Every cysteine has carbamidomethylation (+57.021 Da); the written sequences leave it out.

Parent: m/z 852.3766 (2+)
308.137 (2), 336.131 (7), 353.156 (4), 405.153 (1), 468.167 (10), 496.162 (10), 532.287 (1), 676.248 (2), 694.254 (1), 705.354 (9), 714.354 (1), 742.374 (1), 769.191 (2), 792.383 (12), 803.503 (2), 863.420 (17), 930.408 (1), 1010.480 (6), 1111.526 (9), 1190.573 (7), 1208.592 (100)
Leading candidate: (-17.03)-QSHCPTFASPSASSTR
Confidence in the match: strong
Modified residues: cyclisation to pyroglutamate on the N-terminus; Chemical formula: C70H106N22O26S; Calculated monoisotopic mass: 1702.7369 Da; Precursor mass error: +1.0 ppm; Intensity explained: 93%; Bond coverage: 7 of 15; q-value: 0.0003; Observed mass: 1702.739 Da
Fragment annotation: 308.137 a3; 336.131 b3; 468.167 a4; 496.162 b4; 676.248 b6-H2O; 694.254 b6; 705.354 y7; 792.383 y8; 863.420 y9; 1010.480 y10; 1111.526 y11; 1190.573 y12-H2O; 1208.592 y12

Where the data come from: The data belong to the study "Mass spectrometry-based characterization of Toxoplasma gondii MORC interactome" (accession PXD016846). Species listed for the study: Toxoplasma gondii RH and Toxoplasma gondii PRU. Experimental condition: genotype: HA-Flag-tagged MORC, ku80 knockout; material: parasite cell extract, affinity purified eluate gel band; treatment: anti-FLAG pull-down of MORC. Protease for the digest: trypsin.